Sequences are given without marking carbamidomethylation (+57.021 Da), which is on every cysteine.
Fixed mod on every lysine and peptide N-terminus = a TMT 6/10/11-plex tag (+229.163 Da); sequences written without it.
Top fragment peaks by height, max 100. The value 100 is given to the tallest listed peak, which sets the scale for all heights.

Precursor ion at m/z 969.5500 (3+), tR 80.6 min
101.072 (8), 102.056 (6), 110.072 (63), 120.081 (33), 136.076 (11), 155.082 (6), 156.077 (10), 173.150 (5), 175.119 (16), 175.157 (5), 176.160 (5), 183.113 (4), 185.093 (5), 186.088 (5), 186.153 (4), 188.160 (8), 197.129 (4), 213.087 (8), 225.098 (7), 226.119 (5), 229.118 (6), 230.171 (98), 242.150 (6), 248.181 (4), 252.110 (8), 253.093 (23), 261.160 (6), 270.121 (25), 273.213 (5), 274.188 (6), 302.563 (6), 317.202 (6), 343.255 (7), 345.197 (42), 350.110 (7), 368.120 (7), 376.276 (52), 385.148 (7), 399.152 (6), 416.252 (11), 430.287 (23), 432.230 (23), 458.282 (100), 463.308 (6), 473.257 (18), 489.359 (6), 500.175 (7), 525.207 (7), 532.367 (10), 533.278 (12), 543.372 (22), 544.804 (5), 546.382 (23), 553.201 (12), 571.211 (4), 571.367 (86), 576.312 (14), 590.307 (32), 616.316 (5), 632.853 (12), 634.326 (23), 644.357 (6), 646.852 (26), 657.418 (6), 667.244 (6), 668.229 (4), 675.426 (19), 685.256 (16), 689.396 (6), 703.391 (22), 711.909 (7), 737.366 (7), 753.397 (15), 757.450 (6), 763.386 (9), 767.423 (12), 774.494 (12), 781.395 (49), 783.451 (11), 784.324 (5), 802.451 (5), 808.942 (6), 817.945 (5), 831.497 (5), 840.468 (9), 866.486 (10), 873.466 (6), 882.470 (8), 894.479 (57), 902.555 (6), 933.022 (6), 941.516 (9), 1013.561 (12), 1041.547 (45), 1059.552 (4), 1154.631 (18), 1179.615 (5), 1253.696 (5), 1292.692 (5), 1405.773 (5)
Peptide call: EKDTSCLLQTELQQVEGLK
P(correct): 0.99
Mods: only the fixed ones
Elemental formula: C117[13C]12H219N28[15N]3O41S
Calculated mass: 2905.6039 Da
Bond coverage: 13 of 18
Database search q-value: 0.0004
Species: Mus musculus
Stretches of unproven order: E1-D3, T4-C6, L12-Q13
Assigned peaks: y1 376.28; y2 489.36; y3 546.38; y4 675.43; y5 774.49; y6 902.56; b3 831.50; b3^2+ 416.25; b6 1179.62; b6^2+ 590.31; b7 1292.69; b7^2+ 646.85; b8 1405.77; b8^2+ 703.39; b9^2+ 767.42; b10^2+ 817.95; b11^2+ 882.47; y4-H2O 657.42; b10-H2O^2+ 808.94; b11-H2O^2+ 873.47; imm Q 101.07; imm E 102.06; whole tag 230.17

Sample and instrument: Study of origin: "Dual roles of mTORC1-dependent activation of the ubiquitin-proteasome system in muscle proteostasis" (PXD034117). The sample was prepared from Mus musculus. The sample: material: skeletal muscle. Proteins were digested with trypsin. Instrument used: Q Exactive HF.